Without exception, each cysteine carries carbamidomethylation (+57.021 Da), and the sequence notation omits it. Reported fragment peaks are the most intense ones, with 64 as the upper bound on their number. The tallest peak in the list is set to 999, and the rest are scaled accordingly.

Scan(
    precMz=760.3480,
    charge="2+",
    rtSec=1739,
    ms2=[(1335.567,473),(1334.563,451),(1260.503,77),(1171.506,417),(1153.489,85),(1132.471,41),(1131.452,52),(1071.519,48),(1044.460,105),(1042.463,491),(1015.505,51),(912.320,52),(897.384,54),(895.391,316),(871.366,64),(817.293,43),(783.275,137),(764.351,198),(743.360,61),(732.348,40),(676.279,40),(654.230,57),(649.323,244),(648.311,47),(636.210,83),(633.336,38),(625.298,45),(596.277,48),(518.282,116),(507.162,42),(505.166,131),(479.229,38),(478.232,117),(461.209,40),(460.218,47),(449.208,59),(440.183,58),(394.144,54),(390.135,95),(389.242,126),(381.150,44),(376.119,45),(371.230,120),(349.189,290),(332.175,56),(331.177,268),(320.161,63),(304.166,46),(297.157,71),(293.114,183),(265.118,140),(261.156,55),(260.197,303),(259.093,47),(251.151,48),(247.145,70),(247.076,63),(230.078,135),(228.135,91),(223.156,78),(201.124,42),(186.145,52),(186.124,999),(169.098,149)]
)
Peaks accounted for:
mz,ion
186.124,b2
1042.463,y8
1335.567,y10 M+1
1334.563,y10
1171.506,y9
895.391,y7
260.197,y2
349.189,b3
331.177,b3-18
649.323,y5
764.351,y6
293.114,int. YE
169.098,b2-17
265.118,int. YE-28
389.242,y3
371.230,y3-18
478.232,b4
518.282,y4
390.135,int. MEE
1153.489,y9-18
1260.503,b10
871.366,b7
247.076,int. MD
440.183,int. YEF
394.144,int. FMD
1131.452,b9
259.093,int. EE
460.218,b4-18
376.119,int. DME
625.298,b5
507.162,int. MDME
461.209,b4-17
Likeliest peptide: GKYEFMDMEEIK
Probability: 0.99
Mods: none | Calculated mass: 1518.6735 Da | Mass error: +5.3 ppm | Explained intensity: 75% | Backbone bonds with an ion: 9 of 11 | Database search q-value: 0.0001 | Order not fixed by the main ion series: G1-K2, I11-K12

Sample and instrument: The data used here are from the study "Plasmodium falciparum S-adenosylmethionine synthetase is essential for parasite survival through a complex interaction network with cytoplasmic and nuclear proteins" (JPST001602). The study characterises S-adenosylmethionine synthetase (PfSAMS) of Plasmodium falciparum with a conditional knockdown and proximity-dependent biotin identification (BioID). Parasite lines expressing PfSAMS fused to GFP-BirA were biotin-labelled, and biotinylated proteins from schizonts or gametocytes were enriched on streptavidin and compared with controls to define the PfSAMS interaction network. Conditions of this sample: organism: Plasmodium falciparum; strain: NF54; extract: streptavidin pull-down of biotinylated proteins; method: nanoLC-MS/MS Orbitrap Exploris 480 DDA positive mode. The digestion used trypsin. The peptide ions were fragmented by HCD.